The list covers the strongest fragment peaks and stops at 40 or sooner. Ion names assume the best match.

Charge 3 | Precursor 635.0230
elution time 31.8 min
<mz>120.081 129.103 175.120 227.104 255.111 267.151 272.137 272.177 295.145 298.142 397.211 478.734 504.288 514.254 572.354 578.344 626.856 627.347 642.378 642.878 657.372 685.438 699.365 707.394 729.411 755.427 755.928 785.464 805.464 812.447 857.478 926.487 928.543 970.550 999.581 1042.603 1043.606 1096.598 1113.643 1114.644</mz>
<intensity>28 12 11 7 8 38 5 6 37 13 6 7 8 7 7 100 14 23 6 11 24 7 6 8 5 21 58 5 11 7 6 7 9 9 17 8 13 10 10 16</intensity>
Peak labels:
* 175.120 = y1 +R
* 657.372 = y6
* 785.464 = y7 +K
* 1042.603 = y10 +GSL
* 1113.643 = y11 +A
* 642.378 = y13++ +AV
* 755.427 = y15++ +PE
* 295.145 = b2 +FF
* 267.151 = a2
* 298.142 = int PEA
* 397.211 = int VPEA
* 120.081 = immonium F
Peptide call: FFVPEAVAGSLKPGQSIR - 90%
Mass error: +5.7 ppm | Protein: Secretion protein HlyD (C3Y92_11045, A0A4P6I1R0) | Measured neutral mass: 1902.047 Da | Order not fixed by the main ion series: P4-E5, A6-V7, G9-L11, P13-I17

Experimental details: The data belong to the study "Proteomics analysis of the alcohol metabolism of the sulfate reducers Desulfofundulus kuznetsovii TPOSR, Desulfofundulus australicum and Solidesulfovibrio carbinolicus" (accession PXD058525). The sample: material: cells; genotype: wild type; treatment: electron donor: methanol; dose: 20 mM; medium: sulfate basal medium with cobalt and vitamin B12; time: mid-exponential phase. The protein sample was treated with trypsin for digestion. These are HCD spectra acquired on Orbitrap Exploris 480.